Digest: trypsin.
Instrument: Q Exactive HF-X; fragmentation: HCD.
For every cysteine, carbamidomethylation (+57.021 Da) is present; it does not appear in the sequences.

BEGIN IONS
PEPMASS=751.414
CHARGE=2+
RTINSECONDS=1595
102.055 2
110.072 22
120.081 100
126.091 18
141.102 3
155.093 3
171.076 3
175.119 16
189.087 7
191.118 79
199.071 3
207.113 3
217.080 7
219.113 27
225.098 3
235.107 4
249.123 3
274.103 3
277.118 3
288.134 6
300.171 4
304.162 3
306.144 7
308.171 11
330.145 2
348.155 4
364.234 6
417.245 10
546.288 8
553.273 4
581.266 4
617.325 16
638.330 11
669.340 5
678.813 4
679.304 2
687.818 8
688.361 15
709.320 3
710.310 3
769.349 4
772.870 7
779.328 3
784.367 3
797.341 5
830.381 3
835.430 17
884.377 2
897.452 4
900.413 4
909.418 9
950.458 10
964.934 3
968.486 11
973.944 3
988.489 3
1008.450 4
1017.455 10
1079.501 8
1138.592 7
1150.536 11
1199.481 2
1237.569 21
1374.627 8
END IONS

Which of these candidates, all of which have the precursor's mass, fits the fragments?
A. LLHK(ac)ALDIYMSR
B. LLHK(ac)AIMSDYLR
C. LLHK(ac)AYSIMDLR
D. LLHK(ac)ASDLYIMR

Option A, LLHK(ac)ALDIYMSR. How many b and y ions does each candidate match? 9 for A, 7 for B, 6 for C and 6 for D.

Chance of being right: 0.99
Peak labels: 110.072 (imm. H); 126.091 (imm. K(ac)-NH3); 175.119 (y1); 364.234 (b3); 417.245 (b7 2+); 638.330 (y10 2+); 669.340 (y5); 784.367 (y6); 897.452 (y7); 968.486 (y8); 1138.592 (y9)